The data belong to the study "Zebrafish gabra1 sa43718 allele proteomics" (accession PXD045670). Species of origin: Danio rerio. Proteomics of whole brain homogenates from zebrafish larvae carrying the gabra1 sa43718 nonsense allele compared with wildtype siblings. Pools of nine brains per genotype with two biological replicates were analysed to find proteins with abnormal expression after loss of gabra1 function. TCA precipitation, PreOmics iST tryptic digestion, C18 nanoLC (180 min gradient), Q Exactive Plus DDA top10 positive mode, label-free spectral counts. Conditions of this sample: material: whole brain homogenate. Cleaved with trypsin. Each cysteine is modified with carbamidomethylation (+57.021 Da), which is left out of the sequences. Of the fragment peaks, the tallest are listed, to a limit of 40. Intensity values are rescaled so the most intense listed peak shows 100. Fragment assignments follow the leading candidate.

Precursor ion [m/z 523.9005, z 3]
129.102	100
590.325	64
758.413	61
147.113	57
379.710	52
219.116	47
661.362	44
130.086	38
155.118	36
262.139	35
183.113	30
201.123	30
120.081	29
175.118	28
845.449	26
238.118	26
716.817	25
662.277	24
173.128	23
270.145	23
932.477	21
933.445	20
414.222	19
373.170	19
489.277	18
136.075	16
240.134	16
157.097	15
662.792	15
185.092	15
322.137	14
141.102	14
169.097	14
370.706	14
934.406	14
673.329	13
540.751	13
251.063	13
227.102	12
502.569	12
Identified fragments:
ion	m/z
y1 +K	147.113
y2 +D	262.139
y9++	540.751
y1-H2O	129.102
y1-NH3	130.086
y3-H2O	373.170
b2-CH4SO	183.113
a2	219.116
p-CH4SO+++	502.569
imm. F	120.081
Shortlist:
  M(+15.99)VNEAERFADEDK	90%
Explained intensity: 34% | Cleavages seen: 3 of 12 | Protein: Endoplasmic reticulum chaperone BIP (hspa5, Q7SZD3) | Organism: Danio rerio | Precursor neutral mass: 1568.680 Da | Order not shown by the fragments: M1-E4, A5-E11